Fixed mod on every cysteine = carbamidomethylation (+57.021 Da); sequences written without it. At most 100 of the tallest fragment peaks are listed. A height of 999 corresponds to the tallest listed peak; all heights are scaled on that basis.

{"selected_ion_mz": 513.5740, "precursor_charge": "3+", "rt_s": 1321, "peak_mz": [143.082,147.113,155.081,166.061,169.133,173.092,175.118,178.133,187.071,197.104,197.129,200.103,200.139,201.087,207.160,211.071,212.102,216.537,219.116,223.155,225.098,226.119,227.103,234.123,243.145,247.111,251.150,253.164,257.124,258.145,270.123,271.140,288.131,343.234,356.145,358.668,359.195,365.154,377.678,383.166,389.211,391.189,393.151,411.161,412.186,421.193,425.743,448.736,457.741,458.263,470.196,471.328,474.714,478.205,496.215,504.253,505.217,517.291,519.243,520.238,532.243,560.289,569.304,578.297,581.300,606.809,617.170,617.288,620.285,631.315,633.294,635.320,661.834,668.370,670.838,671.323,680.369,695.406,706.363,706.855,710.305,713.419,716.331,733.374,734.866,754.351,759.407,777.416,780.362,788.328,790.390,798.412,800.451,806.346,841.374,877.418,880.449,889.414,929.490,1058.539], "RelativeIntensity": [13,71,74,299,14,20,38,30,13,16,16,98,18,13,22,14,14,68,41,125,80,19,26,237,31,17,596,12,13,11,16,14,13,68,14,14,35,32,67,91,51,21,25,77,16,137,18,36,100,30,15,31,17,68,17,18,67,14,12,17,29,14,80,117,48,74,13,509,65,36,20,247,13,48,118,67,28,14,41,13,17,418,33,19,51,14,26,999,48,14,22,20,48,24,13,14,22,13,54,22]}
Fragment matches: y1 = 147.113; y4 = 519.243; y5 = 620.285; y6 = 733.374; y7 = 790.390; y8 = 877.418; b5 = 478.205; b6²⁺ = 288.131; b9 = 806.346; y2-H2O = 258.145; b9-H2O = 788.328
Best hit: HEGPGPSSGITDQEK - 0.90
PTMs: none; Monoisotopic mass: 1537.7009 Da; Explained intensity: 5%; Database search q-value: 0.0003; Precursor neutral mass: 1537.700 Da

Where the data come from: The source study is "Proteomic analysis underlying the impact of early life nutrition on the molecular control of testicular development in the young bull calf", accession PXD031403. The sample is from Bos taurus. The sample: material: testes parenchyma. Cleavage enzyme: trypsin. Instrument: Q Exactive; fragmentation: HCD.